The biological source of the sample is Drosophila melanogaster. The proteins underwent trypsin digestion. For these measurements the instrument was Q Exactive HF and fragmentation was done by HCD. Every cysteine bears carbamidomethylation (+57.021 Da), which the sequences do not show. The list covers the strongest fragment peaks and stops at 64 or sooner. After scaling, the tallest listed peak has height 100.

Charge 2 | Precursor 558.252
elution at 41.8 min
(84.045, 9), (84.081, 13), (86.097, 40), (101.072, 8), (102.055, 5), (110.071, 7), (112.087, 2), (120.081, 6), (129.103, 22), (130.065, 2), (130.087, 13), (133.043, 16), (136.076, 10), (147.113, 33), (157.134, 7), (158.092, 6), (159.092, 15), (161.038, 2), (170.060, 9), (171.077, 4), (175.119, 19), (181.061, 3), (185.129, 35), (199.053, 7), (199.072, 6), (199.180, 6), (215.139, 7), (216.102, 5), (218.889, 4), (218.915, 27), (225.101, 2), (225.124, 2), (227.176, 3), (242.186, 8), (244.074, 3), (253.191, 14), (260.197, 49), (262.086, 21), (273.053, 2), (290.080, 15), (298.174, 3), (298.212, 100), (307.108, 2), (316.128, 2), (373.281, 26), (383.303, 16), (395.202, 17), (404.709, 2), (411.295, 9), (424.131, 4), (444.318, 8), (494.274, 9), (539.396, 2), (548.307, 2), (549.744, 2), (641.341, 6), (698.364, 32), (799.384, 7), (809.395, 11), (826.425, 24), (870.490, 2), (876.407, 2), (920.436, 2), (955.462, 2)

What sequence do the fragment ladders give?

The precursor at m/z 558.252, charge 2+, has a neutral mass of 1114.489 Da.

With water plus a proton (19.018) as the starting point, the y ladder from the C-terminus reads:
y1 175.119: +156.101 = R
y3 395.202: +220.083 = a gap consistent with G + Y
y4 494.274: +99.072 = V
y5 641.341: +147.067 = F
y6 698.364: +57.023 = G
y7 826.425: +128.061 = Q
y8 955.462: +129.037 = E
Intact peptide (MH+) less the final y ion: 160.03 = C(+57.02)

Reading, N- to C-terminus: CEQGFV[gap 220.083]R (unresolved stretches are given as masses).

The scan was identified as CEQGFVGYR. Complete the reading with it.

220.083: GY, 220.085 by calculation
The peptide's calculated mass is 1114.487 Da.

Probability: 99%
Labelled peaks:
| m/z | ion |
|---|---|
| 698.36 | y6 |
| 826.43 | y7 |
| 262.09 | a2 |
| 175.12 | y1 |
| 395.20 | y3 |
| 133.04 | a1 |
| 290.08 | b2 |
| 809.40 | y7-NH3 |
| 136.08 | imm. Y |
| 494.27 | y4 |
| 84.05 | imm. E-H2O |
| 101.07 | imm. Q |
| 120.08 | imm. F |
| 641.34 | y5 |
| 158.09 | y1-NH3 |
| 102.06 | imm. E |
| 955.46 | y8 |
| 112.09 | imm. R-NH3 |
| 549.74 | precursor-NH3²⁺ |